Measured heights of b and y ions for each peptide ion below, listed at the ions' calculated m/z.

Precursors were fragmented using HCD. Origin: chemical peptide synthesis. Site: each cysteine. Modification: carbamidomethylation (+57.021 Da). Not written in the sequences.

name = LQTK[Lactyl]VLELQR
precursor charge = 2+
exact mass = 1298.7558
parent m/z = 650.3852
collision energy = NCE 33
# ProductMz	Abund	ion
175.119	17	y1
242.150	33	b2
303.178	8	y2
343.198	5	b3
416.262	15	y3
479.290	2	y7 2+
529.814	2	y8 2+
543.314	3	b4
545.304	20	y4
658.388	46	y5
757.457	57	y6
957.573	32	y7
1058.620	100	y8
1186.679	2	y9
END

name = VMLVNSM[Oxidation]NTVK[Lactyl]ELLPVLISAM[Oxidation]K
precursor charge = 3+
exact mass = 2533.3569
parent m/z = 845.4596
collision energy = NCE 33
# ProductMz	Abund	ion
147.113	11	y1
231.116	19	b2
294.148	5	y2
344.200	21	b3
365.185	7	y3
437.757	14	y8 2+
452.217	31	y4
565.301	20	y5
678.385	20	y6
777.454	5	y7
874.507	100	y8
985.539	25	b17 2+
987.591	14	y9
1006.470	14	b9
1100.675	7	y10
1105.538	24	b10
1229.717	9	y11
1429.833	7	y12
1434.697	13	b12
END

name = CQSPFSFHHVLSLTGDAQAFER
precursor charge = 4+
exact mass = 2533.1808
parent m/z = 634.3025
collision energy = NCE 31
# ProductMz	Abund	ion
175.119	49	y1
226.119	4	y3 2+
289.096	27	b2
304.162	34	y2
325.666	4	y5 2+
376.129	19	b3
451.230	66	y3
476.556	14	b12 3+
515.267	6	y14 3+
522.267	100	y4
547.933	4	b14 3+
564.738	20	b9 2+
614.272	10	b10 2+
650.326	31	y5
654.333	3	y12 2+
670.814	10	b11 2+
695.327	8	b19 3+
714.330	14	b12 2+
720.360	4	y19 3+
721.363	12	y6
749.371	1	y20 3+
770.872	3	b13 2+
821.396	1	b14 2+
836.390	6	y7
849.906	2	b15 2+
854.350	2	b7
893.411	21	y8
907.420	10	b16 2+
942.939	2	b17 2+
991.409	1	b8
994.459	10	y9
1031.511	2	y18 2+
END

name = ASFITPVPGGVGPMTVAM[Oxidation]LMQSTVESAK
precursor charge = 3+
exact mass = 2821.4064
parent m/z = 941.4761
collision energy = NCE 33
# ProductMz	Abund	ion
147.113	32	y1
159.076	7	b2
218.150	23	y2
305.182	59	y3
306.145	59	b3
361.190	12	y7 2+
419.229	32	b4
425.219	3	y8 2+
434.225	56	y4
520.277	67	b5
533.293	29	y5
617.329	15	b6
634.341	27	y6
716.398	33	b7
721.373	76	y7
849.431	76	y8
870.422	4	y16 2+
898.933	4	y17 2+
980.472	100	y9
1026.562	7	b11
1054.015	63	y21 2+
1093.556	60	y10
1152.076	4	y23 2+
1202.600	4	y24 2+
1240.591	32	y11
1311.628	63	y12
1410.697	19	y13
1412.724	7	b15
1511.744	15	y14
1739.838	8	y16
1796.859	10	y17
END

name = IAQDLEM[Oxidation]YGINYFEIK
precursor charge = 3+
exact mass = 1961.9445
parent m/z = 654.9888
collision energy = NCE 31
# ProductMz	Abund	ion
147.113	93	y1
185.128	50	b2
260.197	31	y2
313.187	14	b3
389.239	74	y3
428.214	33	b4
536.308	66	y4
541.298	12	b5
573.795	2	y9 2+
647.313	4	y10 2+
670.341	21	b6
699.371	52	y5
813.414	100	y6
817.376	39	b7
926.498	14	y7
980.439	5	b8
983.520	53	y8
1037.461	15	b9
1146.583	8	y9
1150.545	3	b10
1293.618	2	y10
1535.745	3	y12
END

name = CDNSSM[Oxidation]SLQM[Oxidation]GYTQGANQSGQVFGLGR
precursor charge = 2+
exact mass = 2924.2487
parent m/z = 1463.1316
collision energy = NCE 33
# ProductMz	Abund	ion
175.119	59	y1
232.140	72	y2
345.224	12	y3
402.246	88	y4
549.314	100	y5
648.383	49	y6
776.441	15	y7
833.463	47	y8
920.495	66	y9
1048.553	29	y10
1162.596	48	y11
1233.633	18	y12
1290.655	73	y13
1418.714	31	y14
1519.761	36	y15
END